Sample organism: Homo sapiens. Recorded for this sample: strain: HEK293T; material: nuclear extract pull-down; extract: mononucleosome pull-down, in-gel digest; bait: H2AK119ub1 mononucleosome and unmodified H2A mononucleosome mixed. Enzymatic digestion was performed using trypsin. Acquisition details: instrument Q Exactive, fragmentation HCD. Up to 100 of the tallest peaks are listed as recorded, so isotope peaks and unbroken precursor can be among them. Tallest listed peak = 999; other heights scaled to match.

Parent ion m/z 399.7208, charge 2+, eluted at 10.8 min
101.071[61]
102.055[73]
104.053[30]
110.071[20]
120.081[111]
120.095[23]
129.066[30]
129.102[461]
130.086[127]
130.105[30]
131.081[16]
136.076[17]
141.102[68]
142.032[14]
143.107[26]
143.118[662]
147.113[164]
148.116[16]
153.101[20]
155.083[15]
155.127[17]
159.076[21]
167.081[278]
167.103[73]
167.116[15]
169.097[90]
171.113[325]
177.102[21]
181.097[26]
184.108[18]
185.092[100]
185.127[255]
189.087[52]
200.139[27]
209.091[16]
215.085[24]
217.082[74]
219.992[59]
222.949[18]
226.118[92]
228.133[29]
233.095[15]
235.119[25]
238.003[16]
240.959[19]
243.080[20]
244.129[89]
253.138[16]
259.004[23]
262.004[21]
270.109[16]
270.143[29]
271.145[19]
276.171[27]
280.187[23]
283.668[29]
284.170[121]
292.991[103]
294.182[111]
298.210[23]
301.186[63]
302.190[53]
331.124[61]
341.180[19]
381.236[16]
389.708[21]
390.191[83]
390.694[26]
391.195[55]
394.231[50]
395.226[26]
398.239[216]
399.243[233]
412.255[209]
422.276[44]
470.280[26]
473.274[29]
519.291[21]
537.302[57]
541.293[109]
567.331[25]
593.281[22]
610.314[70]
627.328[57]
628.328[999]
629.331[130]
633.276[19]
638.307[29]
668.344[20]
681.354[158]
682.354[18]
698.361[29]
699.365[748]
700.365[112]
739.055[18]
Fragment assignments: immonium E at 102.055; AS-CO internal at 131.081; a2 at 143.118; b2-H2O at 153.101; AS internal at 159.076; y1-H2O at 167.116; b2 at 171.113; y1 at 185.127; SE-CO internal at 189.087; NL-CO internal at 200.139; SE internal at 217.082; NL internal at 228.133; y2 at 298.210; SEN internal at 331.124; y6-H2O 2+ at 341.180; y3-NH3 at 395.226; y3 at 412.255; y4 at 541.293; y5-H2O at 610.314; y5 at 628.328; y5 isotope at 629.331; y6-H2O at 681.354; y6-H2O isotope at 682.354; y6 at 699.365; y6 isotope at 700.365
Matches:
1. VASENLR[Label:13C(6)15N(4)]: 99%
PTMs: a heavy SILAC label on R7
Theoretical neutral mass: 797.4271 Da
Bond coverage: 6 of 6
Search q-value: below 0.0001
Source protein: Nuclear mitotic apparatus protein 1 (NUMA1, Q14980)
Protein positions: 1306-1312
Species: Homo sapiens
Stretches of unproven order: none